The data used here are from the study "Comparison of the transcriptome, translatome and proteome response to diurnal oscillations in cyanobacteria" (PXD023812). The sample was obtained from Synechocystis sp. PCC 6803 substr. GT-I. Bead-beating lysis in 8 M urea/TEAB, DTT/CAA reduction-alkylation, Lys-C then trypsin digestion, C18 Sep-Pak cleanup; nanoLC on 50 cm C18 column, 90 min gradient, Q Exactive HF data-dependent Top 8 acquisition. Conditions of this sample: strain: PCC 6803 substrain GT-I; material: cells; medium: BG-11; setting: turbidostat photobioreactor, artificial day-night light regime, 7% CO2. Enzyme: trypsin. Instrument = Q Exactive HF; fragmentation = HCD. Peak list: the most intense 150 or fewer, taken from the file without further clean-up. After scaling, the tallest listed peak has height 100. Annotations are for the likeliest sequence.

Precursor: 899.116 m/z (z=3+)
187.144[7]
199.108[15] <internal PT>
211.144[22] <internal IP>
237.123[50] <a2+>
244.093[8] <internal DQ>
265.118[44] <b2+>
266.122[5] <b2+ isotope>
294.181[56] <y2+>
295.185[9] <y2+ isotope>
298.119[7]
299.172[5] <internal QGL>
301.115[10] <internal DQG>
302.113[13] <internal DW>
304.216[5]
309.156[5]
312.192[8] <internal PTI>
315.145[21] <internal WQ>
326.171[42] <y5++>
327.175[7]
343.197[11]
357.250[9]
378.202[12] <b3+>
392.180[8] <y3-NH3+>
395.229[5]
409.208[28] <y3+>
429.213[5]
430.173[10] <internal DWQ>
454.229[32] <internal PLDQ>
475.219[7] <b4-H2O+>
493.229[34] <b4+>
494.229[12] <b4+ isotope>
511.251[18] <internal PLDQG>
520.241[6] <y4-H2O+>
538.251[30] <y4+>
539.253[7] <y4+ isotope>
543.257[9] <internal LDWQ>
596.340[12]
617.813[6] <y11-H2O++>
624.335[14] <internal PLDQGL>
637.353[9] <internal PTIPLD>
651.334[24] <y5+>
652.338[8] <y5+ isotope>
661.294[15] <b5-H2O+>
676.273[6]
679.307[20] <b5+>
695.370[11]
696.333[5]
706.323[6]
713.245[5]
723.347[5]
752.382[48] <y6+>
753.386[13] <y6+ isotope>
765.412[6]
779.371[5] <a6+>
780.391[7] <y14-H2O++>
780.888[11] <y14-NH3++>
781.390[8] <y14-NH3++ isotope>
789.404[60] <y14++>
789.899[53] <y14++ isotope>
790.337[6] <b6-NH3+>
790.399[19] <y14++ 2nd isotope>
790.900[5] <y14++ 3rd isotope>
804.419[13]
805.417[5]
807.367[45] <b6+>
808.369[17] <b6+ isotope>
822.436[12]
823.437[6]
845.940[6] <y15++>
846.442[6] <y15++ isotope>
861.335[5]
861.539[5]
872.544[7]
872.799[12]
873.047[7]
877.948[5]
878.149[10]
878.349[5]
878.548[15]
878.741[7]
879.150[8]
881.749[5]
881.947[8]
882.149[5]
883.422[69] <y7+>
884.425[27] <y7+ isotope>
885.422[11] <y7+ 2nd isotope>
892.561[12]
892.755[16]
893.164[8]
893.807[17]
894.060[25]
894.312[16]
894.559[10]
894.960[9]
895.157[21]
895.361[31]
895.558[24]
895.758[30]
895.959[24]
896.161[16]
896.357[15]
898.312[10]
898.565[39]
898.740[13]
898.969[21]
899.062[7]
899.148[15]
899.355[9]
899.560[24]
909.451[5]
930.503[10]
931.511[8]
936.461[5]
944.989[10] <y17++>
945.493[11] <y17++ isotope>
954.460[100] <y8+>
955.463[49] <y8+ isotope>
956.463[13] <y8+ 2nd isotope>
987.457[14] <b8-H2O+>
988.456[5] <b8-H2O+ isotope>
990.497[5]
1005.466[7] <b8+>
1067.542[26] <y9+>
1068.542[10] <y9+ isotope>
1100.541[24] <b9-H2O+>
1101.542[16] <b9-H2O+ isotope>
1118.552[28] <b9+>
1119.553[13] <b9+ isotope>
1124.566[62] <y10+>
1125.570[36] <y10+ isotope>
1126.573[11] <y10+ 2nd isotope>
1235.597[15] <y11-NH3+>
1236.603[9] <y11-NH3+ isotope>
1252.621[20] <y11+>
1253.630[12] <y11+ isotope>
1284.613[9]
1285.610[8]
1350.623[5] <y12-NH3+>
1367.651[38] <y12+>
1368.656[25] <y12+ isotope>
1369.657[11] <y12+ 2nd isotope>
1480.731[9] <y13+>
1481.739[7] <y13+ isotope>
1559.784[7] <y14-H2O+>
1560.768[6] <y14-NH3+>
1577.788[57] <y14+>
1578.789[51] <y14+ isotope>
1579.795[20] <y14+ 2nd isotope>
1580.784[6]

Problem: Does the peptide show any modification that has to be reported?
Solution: No, there is none to report.

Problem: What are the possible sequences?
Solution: {"TYLDWQPTIPLDQGLAMTIEDFK": "very high"}

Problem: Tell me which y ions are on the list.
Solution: y2, y3, y4, y5, y6, y7, y8, y9, y10, y11, y12, y13, y14, y15 and y17.